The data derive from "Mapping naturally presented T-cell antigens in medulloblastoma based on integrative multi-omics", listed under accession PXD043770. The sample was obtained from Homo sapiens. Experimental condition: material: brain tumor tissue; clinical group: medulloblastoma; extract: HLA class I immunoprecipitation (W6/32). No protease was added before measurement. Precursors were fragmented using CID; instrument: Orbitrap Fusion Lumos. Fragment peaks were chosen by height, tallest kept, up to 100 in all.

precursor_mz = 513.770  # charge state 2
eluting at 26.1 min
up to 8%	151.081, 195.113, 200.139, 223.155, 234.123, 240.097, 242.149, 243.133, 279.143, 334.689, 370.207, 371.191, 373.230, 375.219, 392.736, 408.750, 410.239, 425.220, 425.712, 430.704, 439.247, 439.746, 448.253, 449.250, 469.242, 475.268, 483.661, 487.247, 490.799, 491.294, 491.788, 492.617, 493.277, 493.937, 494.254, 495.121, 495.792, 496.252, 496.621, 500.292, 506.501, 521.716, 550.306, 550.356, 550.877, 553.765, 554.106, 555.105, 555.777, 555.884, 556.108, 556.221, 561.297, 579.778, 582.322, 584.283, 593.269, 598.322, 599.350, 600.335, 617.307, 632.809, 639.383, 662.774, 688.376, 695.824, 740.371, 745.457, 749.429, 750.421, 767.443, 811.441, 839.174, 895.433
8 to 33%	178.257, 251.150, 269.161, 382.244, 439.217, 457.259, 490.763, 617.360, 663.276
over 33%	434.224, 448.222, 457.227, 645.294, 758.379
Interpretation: SQGRSELHI
Match confidence: 0.98
Calculated mass: 1025.5254 Da
Matched intensity: 43%
Bond coverage: 5 of 8
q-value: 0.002
From protein: Basigin (BSG, P35613)
Neutral mass: 1025.525 Da
Marked peaks: {"269.16": "y2 +HI", "382.24": "y3 +L", "598.32": "y5 +SE", "811.44": "y7 +GR", "645.29": "b6", "758.38": "b7 +L", "895.43": "b8 +H", "448.22": "b8++", "251.15": "y2-H2O", "493.28": "y4-H2O", "740.37": "b7-H2O", "439.22": "b8-H2O++", "243.13": "internal EL"}